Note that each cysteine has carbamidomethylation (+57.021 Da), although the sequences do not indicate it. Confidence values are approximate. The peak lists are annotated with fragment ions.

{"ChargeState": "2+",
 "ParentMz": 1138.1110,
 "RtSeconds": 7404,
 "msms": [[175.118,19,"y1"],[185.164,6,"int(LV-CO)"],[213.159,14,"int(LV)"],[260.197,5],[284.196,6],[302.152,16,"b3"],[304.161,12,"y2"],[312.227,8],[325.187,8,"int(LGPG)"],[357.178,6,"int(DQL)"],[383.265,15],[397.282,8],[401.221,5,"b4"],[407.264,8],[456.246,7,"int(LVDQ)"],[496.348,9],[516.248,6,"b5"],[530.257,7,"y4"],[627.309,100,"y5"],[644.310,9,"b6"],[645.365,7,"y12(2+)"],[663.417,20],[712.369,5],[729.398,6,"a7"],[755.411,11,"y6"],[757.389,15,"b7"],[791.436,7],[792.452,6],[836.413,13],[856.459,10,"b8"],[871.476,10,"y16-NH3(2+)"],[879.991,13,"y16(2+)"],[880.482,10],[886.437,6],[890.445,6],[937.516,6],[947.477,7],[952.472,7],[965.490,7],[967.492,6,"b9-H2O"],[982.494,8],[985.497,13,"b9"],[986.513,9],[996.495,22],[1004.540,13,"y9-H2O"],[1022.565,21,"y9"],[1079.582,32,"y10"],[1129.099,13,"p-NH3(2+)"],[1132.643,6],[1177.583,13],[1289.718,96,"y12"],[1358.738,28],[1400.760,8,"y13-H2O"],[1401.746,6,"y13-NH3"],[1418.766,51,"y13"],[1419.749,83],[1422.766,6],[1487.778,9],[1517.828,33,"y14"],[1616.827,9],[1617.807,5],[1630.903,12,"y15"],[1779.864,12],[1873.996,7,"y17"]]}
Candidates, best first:
#1 MGLVDQLVEPLGPGLKPPEER selected as M+1 - 90%
PTMs: none; Theoretical neutral mass: 2273.2090 Da; Share of listed intensity explained: 62%; Bonds covered: 14 of 20; Protein's organism: Homo sapiens; Observed mass: 2274.207 Da (M+1 peak); Stretches of unproven order: M1-L3, P10-L11, P13-L15, P18-E19

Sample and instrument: The sample under study is from Homo sapiens. Experimental condition: material: colon mucosal biopsy (sigmoid colon); clinical group: healthy; treatment: snap frozen; time: 0 min before stabilization; method: label-free nanoLC-MS/MS, Q Exactive Plus, positive HCD. Peptides were generated by digestion with trypsin. How were the ions fragmented? By HCD.